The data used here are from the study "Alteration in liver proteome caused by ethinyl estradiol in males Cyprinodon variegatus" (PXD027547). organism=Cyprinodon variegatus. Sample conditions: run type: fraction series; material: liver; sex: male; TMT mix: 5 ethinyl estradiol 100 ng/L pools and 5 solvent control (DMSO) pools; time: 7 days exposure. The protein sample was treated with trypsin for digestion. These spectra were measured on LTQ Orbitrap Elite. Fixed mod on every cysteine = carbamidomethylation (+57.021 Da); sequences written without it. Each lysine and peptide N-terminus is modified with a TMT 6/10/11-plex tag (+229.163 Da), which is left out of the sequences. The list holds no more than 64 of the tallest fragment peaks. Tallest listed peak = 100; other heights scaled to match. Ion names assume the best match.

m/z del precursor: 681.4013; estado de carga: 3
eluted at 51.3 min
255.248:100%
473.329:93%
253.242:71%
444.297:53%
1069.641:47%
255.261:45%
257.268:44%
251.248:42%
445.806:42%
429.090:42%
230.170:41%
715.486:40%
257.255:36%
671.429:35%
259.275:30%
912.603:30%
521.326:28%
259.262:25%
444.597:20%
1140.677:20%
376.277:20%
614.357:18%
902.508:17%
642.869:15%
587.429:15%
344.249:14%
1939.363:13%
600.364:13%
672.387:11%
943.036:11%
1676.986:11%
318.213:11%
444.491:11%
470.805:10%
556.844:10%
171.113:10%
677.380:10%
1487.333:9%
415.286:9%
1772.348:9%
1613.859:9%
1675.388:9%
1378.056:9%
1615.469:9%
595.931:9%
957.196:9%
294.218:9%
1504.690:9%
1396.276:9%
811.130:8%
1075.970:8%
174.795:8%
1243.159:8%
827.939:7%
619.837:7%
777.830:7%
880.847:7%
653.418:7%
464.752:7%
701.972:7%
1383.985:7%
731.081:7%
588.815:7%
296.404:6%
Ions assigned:
230.170,cleaved tag
294.218,b1^2+
376.277,y1
470.805,b4^2+
473.329,y2
587.429,b1
614.357,b7^2+
642.869,b8^2+
653.418,y4-H2O
671.429,y4
677.380,b9-H2O^2+
715.486,b2
902.508,y7
1069.641,b5
1140.677,b6
Proposed peptide: KQPQEASGSPTPK
Confidence: 99%
Mods: only the fixed ones
Theoretical neutral mass: 2041.1776 Da
Precursor error: +2.2 ppm
Share of listed intensity explained: 30%
Bonds covered: 10 of 12
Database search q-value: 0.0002
Protein's organism: Cyprinodon variegatus
Precursor neutral mass: 2041.182 Da
Stretches of unproven order: P3-Q4, P10-T11